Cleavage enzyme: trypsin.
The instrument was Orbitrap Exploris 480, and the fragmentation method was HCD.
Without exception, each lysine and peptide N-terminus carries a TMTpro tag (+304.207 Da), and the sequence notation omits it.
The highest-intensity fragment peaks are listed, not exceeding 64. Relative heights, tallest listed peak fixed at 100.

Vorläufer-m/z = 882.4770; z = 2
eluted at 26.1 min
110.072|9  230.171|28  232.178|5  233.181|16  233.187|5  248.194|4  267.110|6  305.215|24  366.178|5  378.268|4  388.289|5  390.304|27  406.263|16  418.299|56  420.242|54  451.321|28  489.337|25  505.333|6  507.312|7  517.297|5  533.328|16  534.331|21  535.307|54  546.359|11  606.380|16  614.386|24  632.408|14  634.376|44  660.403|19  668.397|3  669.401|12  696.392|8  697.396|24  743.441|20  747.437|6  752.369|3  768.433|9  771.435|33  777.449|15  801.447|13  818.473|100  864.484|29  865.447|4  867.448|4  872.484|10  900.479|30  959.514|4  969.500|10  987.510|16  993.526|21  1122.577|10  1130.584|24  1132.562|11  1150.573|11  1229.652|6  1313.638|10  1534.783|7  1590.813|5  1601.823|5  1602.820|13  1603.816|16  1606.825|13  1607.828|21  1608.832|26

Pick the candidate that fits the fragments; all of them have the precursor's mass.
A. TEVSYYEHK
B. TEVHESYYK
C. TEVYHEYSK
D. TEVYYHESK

Option B.

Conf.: 99%
Labelled peaks: 110.07 [imm H]; 305.22 [tag ion]; 366.18 [internal-EVH]; 378.27 [a1]; 406.26 [b1]; 451.32 [y1]; 507.31 [a2]; 517.30 [b2-H2O]; 535.31 [b2]; 606.38 [a3]; 614.39 [y2]; 634.38 [b3]; 743.44 [a4]; 771.44 [b4]; 777.45 [y3]; 864.48 [y4]; 872.48 [a5]; 900.48 [b5]; 959.51 [a6]; 969.50 [b6-H2O]; 987.51 [b6]; 993.53 [y5]; 1122.58 [a7]; 1130.58 [y6]; 1132.56 [b7-H2O]; 1150.57 [b7]; 1229.65 [y7]; 1313.64 [b8]